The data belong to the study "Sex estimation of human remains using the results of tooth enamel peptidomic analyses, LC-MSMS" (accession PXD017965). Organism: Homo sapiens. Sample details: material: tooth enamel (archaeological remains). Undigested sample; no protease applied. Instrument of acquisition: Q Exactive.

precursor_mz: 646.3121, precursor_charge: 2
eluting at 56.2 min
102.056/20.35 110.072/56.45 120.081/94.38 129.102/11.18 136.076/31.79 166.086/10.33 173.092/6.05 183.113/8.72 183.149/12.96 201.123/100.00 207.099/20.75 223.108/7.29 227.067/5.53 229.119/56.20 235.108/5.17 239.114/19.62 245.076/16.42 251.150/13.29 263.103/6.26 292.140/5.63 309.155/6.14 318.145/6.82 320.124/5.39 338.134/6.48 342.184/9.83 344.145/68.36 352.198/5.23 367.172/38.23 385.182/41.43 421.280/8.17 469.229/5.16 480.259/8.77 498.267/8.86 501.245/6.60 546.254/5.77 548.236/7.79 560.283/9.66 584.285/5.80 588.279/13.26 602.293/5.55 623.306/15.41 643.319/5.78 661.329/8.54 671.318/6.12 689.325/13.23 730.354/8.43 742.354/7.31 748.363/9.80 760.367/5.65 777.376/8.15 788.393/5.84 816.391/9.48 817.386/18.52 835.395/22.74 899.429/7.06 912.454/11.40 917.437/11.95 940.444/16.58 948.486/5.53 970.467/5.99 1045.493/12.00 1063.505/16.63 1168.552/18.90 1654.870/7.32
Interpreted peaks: y4 = 385.18, y5 +L = 498.27, y6 +Y = 661.33, y7 +S = 748.36, y8 +S = 835.40, y9 +L = 948.49, y10 +D = 1063.51, b2 +VE = 229.12, b3 +D = 344.15, y4-H2O = 367.17, y5-H2O = 480.26, y6-H2O = 643.32, y7-H2O = 730.35, y8-H2O = 817.39, y10-H2O = 1045.49, a2 = 201.12, internal TA = 173.09, internal ED-H2O = 227.07, internal HT = 239.11, internal ED = 245.08, internal LH = 251.15, internal SSY-H2O = 320.12, internal SSY = 338.13, internal LHT = 352.20, internal SYLH = 501.25, immonium E = 102.06, immonium H = 110.07, immonium Y = 136.08
Ranking: {"VEDLSSYLHTAG": 0.99}
Theoretical neutral mass: 1290.6092 Da; Intensity explained: 60%; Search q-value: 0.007; From protein: Collagen alpha-1(XVII) chain (COL17A1, Q9UMD9); Taxon: Homo sapiens; Order not shown by the fragments: V1-E2, H9-G12